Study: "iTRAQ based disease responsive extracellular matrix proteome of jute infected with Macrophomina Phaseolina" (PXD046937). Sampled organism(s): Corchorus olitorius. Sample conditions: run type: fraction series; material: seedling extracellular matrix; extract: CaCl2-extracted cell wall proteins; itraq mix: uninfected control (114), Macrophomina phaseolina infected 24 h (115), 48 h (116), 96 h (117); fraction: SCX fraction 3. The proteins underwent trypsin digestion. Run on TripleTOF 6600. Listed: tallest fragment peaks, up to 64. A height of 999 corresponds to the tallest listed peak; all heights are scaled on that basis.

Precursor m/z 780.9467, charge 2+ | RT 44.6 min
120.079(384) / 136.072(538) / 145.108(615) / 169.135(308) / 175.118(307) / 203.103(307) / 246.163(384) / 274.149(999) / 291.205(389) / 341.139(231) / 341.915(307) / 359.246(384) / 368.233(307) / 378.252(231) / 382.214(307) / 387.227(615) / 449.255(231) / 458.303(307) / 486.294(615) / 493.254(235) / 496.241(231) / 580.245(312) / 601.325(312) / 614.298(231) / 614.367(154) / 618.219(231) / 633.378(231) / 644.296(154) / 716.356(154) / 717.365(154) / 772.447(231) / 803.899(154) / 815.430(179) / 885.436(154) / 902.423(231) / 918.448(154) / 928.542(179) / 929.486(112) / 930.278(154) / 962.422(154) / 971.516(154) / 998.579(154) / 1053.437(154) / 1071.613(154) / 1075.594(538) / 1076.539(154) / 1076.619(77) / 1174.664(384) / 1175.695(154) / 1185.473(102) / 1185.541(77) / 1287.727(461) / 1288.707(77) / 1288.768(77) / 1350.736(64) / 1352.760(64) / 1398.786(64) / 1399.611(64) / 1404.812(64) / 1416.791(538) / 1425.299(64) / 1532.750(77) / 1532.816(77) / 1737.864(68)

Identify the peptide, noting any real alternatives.
(+144.10)-EIVFLVDDTPIR (confidence 99%)

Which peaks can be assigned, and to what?
120.079 -> immonium F | 145.108 -> tag ion | 175.118 -> y1 | 274.149 -> b1 | 359.246 -> a2 | 368.233 -> y3-NH3 | 458.303 -> a3 | 486.294 -> y4 | 601.325 -> y5 | 633.378 -> b4 | 716.356 -> y6 | 815.430 -> y7 | 1075.594 -> b8 | 1174.664 -> y10 | 1287.727 -> y11